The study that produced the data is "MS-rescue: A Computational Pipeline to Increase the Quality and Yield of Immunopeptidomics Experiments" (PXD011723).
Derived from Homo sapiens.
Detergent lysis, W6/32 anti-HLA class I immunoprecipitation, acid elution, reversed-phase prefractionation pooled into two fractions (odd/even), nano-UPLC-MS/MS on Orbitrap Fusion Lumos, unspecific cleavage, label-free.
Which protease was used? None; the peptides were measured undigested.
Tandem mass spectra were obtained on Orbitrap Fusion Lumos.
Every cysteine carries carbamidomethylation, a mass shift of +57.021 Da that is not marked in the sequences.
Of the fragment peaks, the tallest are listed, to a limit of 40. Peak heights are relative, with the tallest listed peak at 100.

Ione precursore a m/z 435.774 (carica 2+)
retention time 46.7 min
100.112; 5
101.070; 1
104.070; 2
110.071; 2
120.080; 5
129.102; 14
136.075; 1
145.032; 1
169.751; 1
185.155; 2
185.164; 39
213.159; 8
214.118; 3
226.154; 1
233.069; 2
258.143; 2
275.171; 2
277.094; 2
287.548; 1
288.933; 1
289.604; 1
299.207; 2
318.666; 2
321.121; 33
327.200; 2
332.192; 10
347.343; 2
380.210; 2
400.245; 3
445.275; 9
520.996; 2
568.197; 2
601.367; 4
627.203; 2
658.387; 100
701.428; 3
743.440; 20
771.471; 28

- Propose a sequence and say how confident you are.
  {"VLGGVLGQK": 0.99}

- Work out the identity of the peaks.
  Imm-Q at 101.07 | y1-H2O at 129.10 | a2 at 185.16 | b2 at 213.16 | internal-GGV at 214.12 | y2-NH3 at 258.14 | y2 at 275.17 | a4 at 299.21 | b4 at 327.20 | y3 at 332.19 | y4 at 445.28 | y6 at 601.37 | y7 at 658.39 | y8 at 771.47

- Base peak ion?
  The ion y7 accounts for m/z 658.387: the last 7 residues (GGVLGQK), charge 1+.

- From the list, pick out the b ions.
  b2 and b4.

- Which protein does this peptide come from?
  Adenylate cyclase type 3 (ADCY3, O60266), residues 420 to 428.

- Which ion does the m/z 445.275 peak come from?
  At m/z 445.275: y4, corresponding to the last 4 residues (LGQK), charge 1+.